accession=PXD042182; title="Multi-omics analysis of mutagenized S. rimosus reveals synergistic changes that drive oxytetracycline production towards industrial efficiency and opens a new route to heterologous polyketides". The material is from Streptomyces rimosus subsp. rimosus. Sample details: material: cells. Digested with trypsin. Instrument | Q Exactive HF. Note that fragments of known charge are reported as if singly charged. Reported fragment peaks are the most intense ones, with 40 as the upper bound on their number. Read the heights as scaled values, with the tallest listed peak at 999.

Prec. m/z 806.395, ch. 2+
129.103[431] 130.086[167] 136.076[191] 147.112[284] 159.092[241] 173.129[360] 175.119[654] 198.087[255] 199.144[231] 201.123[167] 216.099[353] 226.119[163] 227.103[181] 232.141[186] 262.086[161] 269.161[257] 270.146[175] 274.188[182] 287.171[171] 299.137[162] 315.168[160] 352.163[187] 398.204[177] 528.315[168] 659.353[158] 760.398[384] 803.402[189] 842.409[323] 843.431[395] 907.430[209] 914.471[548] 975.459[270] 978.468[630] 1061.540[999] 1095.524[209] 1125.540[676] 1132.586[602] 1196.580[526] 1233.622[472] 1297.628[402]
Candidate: AGSVTAFAM(ox)TNLQER
Probability: 99%
PTMs: oxidation on M9
Elemental formula: C67H110N20O24S
Monoisotopic mass: 1610.7723 Da
Intensity explained: 61%
Protein's organism: Streptomyces rimosus
Precursor neutral mass: 1610.775 Da
Order not fixed by the main ion series: A1-S3, N11-E14
Peak assignments:
129.103[431] [?] 130.086[167] [?] 136.076[191] [?] 147.112[284] [?] 159.092[241] [?] 173.129[360] [?] 175.119[654] [y1] 198.087[255] [b3-18] 199.144[231] [?] 201.123[167] [?] 216.099[353] [b3] 226.119[163] [?] 227.103[181] [?] 232.141[186] [?] 262.086[161] [?] 269.161[257] [?] 270.146[175] [?] 274.188[182] [?] 287.171[171] [a4] 299.137[162] [?] 315.168[160] [b4] 352.163[187] [?] 398.204[177] [b5-18] 528.315[168] [?] 659.353[158] [y5] 760.398[384] [y6] 803.402[189] [?] 842.409[323] [?] 843.431[395] [y7-64] 907.430[209] [y7] 914.471[548] [y8-64] 975.459[270] [?] 978.468[630] [y8] 1061.540[999] [y9-64] 1095.524[209] [?] 1125.540[676] [y9] 1132.586[602] [y10-64] 1196.580[526] [y10] 1233.622[472] [y11-64] 1297.628[402] [y11]